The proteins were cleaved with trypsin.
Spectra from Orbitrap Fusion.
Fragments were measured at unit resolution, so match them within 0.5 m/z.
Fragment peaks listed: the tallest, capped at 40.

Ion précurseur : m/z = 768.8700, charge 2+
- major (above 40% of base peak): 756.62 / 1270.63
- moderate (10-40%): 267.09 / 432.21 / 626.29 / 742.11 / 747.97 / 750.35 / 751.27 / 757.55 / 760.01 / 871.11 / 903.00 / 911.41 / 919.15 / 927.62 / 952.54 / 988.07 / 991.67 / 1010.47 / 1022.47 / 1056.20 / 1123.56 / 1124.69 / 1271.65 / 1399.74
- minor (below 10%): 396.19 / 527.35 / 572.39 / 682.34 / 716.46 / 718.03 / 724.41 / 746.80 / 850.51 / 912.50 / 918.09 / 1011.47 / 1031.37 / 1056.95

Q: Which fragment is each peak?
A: 682.34 -> y6+; 911.41 -> y8+; 1010.47 -> y9+; 1123.56 -> y10+; 1270.63 -> y11+; 1399.74 -> y12+; 267.09 -> b2+; 527.35 -> b4+; 626.29 -> b5+; 396.19 -> b3-H2O+; 760.01 -> precursor-H2O++; 912.50 -> y8+ isotope; 1011.47 -> y9+ isotope; 1124.69 -> y10+ isotope; 1271.65 -> y11+ isotope

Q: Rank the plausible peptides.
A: HEFLVNDFTASEK (prob. 99%)

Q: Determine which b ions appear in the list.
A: b2, b4 and b5.

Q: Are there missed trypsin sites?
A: None.

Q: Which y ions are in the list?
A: y6, y8, y9, y10, y11 and y12.